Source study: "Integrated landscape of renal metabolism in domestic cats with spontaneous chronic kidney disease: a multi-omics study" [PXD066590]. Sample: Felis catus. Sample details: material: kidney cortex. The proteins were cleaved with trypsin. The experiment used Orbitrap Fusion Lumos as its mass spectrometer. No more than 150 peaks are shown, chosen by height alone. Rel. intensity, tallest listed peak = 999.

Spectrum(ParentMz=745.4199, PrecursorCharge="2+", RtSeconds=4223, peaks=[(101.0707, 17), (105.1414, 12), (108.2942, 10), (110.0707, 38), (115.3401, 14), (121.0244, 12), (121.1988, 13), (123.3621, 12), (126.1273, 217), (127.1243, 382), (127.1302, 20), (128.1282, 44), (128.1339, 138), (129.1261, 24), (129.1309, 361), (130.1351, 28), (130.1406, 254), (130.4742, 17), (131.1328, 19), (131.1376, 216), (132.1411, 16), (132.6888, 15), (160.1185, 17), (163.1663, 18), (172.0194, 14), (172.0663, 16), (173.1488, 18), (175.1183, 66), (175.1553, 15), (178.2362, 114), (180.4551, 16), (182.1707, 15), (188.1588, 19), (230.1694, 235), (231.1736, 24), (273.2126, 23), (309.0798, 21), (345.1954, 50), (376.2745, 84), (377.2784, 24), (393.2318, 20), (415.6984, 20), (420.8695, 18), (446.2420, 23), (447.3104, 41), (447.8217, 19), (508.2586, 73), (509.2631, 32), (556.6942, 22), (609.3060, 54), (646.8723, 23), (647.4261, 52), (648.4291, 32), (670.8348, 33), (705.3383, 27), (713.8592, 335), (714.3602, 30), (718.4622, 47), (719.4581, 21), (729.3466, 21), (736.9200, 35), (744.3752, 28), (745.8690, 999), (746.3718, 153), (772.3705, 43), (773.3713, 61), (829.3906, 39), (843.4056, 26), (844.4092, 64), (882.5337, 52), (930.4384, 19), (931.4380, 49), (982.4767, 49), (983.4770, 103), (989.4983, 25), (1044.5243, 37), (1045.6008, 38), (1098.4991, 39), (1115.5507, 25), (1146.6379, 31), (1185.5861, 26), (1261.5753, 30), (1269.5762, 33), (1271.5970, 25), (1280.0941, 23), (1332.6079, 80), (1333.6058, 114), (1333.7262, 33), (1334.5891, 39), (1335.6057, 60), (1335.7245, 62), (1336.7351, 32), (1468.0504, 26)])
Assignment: (+229.16)-N(+0.98)TYYASIAK(+229.16)
How sure: 99%
Modifications: a TMT 6/10/11-plex tag on the N-terminus, deamidation on N1 and a TMT 6/10/11-plex tag on K9
Error: +1.5 ppm
Intensity explained: 41%
Cleavages seen: 8 of 8
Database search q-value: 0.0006
Fragment assignments:
reporter ion: 126.13
reporter ion: 127.12
reporter ion: 127.13
reporter ion: 128.13
reporter ion: 128.13
reporter ion: 129.13
reporter ion: 129.13
reporter ion: 130.14
reporter ion: 130.14
reporter ion: 131.13
reporter ion: 131.14
reporter ion iso1: 132.14
tag ion: 230.17
tag ion iso1: 231.17
b1: 345.20
y1: 376.27
y1 iso1: 377.28
b2: 446.24
y2: 447.31
b3: 609.31
y4: 647.43
y4 iso1: 648.43
y5: 718.46
a4: 744.38
b4: 772.37
b5: 843.41
b6: 930.44